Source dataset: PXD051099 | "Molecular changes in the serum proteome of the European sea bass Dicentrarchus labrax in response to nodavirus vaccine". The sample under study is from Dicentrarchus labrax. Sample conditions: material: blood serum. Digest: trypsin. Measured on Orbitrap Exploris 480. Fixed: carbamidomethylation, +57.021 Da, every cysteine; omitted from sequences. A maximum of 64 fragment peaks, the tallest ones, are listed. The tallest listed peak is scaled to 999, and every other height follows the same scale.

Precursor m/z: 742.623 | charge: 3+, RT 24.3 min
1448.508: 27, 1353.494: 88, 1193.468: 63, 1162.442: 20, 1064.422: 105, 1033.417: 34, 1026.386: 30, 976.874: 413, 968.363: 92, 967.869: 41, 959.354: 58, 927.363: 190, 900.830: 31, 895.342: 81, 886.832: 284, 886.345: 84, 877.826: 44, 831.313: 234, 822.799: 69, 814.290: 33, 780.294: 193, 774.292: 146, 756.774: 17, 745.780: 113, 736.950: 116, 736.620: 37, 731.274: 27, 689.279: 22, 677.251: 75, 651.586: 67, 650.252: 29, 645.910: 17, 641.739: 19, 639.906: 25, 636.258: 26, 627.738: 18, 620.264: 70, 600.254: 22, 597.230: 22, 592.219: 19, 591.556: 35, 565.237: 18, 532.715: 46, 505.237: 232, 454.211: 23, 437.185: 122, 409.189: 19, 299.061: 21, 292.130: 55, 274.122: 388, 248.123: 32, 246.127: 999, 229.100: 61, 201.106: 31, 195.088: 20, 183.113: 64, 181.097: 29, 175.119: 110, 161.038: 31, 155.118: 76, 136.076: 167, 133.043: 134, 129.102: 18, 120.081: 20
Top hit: CLYQNGHCEHFCDGSGER - firm, 99%
Elemental formula: C89H128N30O32S3
Intensity explained: 86%
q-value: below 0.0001
Precursor neutral mass: 2224.847 Da
Residues the ladder does not order: G14-S15, G16-E17
Ion assignments: 175.119 [y1], 181.097 [y3++], 505.237 [y5], 620.264 [y6], 780.294 [y7], 927.363 [y8], 1064.422 [y9], 532.715 [y9++], 1193.468 [y10], 597.230 [y10++], 1353.494 [y11], 677.251 [y11++], 745.780 [y12++], 774.292 [y13++], 831.313 [y14++], 895.342 [y15++], 976.874 [y16++], 651.586 [y16+++], 689.279 [y17+++], 274.122 [b2], 437.185 [b3], 1162.442 [b9], 650.252 [b10++], 822.799 [y14-NH3++], 886.345 [y15-H2O++], 886.832 [y15-NH3++], 967.869 [y16-H2O++], 968.363 [y16-NH3++], 641.739 [b10-NH3++], 133.043 [a1], 246.127 [a2], 409.189 [a3], 736.620 [p-H2O+++], 736.950 [p-NH3+++], 195.088 [internal GH], 292.130 [internal YQ], 120.081 [imm(F)], 136.076 [imm(Y)]